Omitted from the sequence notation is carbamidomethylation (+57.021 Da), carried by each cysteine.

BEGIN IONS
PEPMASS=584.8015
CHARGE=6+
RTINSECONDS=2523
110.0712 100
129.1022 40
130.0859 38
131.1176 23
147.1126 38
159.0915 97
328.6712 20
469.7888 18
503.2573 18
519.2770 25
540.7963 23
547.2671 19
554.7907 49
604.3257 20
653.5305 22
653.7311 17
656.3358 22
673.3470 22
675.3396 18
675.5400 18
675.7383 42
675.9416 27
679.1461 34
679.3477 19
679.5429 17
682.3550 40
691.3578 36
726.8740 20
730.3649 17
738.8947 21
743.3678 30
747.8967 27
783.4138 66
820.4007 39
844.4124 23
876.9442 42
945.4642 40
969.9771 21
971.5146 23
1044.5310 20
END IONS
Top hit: IQDAHRLHHVSSLAWLDEHTLVTTSHDASVK
P(correct): 99%
Modified residues: none
Chemical formula: C153H239N47O48
Bonds covered: 15 of 30
Precursor neutral mass: 3502.765 Da
Residues the ladder does not order: I1-H8, D17-L21, D27-V30
Peak identities: immonium H at 110.0712, y1-H2O at 129.1022, y1-NH3 at 130.0859, y1 at 147.1126, immonium W at 159.0915, y6(2+) at 328.6712, y5 at 519.2770, y15(3+) at 547.2671, b9(2+) at 554.7907, b10(2+) at 604.3257, y6 at 656.3358, b12-H2O(2+) at 682.3550, b12(2+) at 691.3578, b13-H2O(2+) at 738.8947, y7 at 743.3678, b13(2+) at 747.8967, b14(2+) at 783.4138, y15(2+) at 820.4007, y8 at 844.4124, y16(2+) at 876.9442, y9 at 945.4642, y17(2+) at 969.9771, b8 at 971.5146, y10 at 1044.5310

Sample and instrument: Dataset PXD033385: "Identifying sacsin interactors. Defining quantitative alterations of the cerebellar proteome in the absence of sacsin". Species listed for the study: Homo sapiens and Mus musculus. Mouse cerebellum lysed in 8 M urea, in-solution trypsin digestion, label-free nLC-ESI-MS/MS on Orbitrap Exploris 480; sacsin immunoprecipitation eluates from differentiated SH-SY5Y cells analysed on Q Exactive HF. Sample details: strain: C57BL/6; material: cerebellum; genotype: Sacs knockout; extract: whole tissue lysate (8 M urea); method: Orbitrap Exploris 480. Enzyme used for proteolysis: trypsin. Fragmentation type: HCD.